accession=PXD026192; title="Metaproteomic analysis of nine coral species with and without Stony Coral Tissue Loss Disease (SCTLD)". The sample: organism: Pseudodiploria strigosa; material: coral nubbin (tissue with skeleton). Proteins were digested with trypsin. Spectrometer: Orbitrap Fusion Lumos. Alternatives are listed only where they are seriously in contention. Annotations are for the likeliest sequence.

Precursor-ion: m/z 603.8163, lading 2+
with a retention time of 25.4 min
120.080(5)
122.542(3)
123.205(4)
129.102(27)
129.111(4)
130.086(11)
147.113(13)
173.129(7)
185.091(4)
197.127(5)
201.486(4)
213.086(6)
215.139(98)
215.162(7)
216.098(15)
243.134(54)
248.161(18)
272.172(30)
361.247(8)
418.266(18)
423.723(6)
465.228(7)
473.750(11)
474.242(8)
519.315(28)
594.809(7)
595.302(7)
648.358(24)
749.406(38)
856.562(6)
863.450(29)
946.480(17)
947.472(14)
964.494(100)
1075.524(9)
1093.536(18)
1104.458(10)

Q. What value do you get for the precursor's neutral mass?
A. Applying (m/z − 1.00728) × 2 yields 1205.618 Da.

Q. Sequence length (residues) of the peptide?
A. Length: 11 residues.

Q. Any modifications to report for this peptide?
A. Yes, modified as follows: deamidation on Q6.

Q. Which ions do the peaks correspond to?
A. 129.102 is y1-H2O, 130.086 is y1-NH3, 147.113 is y1, 215.139 is a2, 216.098 is int. TN, 243.134 is b2, 248.161 is y2, 361.247 is y3, 418.266 is y4, 473.750 is y9-H2O++, 474.242 is y9-NH3++, 519.315 is y5, 594.809 is parent-H2O++, 595.302 is parent-NH3++, 648.358 is y6, 749.406 is y7, 863.450 is y8, 946.480 is y9-H2O, 947.472 is y9-NH3, 964.494 is y9, 1075.524 is y10-H2O, 1093.536 is y10

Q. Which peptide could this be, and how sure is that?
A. LETNTQ[+0.9840]TGLTK - very strong, 98%

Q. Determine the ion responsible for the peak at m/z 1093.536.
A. m/z 1093.536 = y10; the last 10 residues (ETNTQTGLTK), charge 1+.

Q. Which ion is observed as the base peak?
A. m/z 964.494 corresponds to y9, i.e. the last 9 residues (TNTQTGLTK), charge 1+.

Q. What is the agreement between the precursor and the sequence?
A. Compared with the calculated m/z (603.8143), the error amounts to +3.4 ppm.

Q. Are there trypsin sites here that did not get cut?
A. It has none.